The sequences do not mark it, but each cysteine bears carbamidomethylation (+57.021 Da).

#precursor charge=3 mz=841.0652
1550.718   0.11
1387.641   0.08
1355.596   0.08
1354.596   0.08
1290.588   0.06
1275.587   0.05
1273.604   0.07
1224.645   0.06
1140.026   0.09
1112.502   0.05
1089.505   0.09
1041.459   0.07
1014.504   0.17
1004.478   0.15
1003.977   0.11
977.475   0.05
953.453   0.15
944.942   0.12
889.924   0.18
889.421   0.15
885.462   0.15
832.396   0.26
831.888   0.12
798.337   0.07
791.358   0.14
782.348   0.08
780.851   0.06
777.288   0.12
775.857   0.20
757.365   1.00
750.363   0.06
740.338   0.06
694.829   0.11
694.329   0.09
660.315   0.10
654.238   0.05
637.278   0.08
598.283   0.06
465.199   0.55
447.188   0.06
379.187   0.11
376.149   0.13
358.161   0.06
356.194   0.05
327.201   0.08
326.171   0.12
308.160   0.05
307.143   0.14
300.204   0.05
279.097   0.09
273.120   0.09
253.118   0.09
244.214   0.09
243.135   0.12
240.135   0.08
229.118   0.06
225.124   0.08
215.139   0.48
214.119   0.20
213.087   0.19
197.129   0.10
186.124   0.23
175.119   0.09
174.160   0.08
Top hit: ELTGNTQNIYNCVEKPPECVR - confident
Modifications: only the fixed ones | Calculated mass: 2520.1737 Da | Error: +0.0 ppm | Share of listed intensity explained: 57% | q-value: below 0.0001 | Taxon: Entamoeba histolytica | Measured neutral mass: 2520.174 Da | Order not fixed by the main ion series: E1-L2, G4-N5, C12-V13, P17-V20
Matched peaks: 175.119: y1, 215.139: a2, 225.124: b2-H2O, 229.118: int. VE, 243.135: b2, 273.120: int. TGN, 326.171: b3-H2O, 356.194: int. QNI, 379.187: y6++, 598.283: b6-H2O, 660.315: y5, 694.329: y11++, 694.829: y11++ 13C, 740.338: y6-NH3, 757.365: y6, 775.857: y12++, 832.396: y13++, 885.462: y7, 889.421: y14++, 889.924: y14++ 13C, 944.942: y15-NH3++, 953.453: y15++, 1003.977: y16++, 1004.478: y16++ 13C, 1014.504: y8, 1089.505: y18++, 1140.026: y19++, 1273.604: y10, 1387.641: y11, 1550.718: y12

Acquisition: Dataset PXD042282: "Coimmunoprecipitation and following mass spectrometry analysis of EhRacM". The biological source of the sample is Entamoeba histolytica HM-1:IMSS. The sample was digested using trypsin. The data come from Orbitrap Fusion Lumos.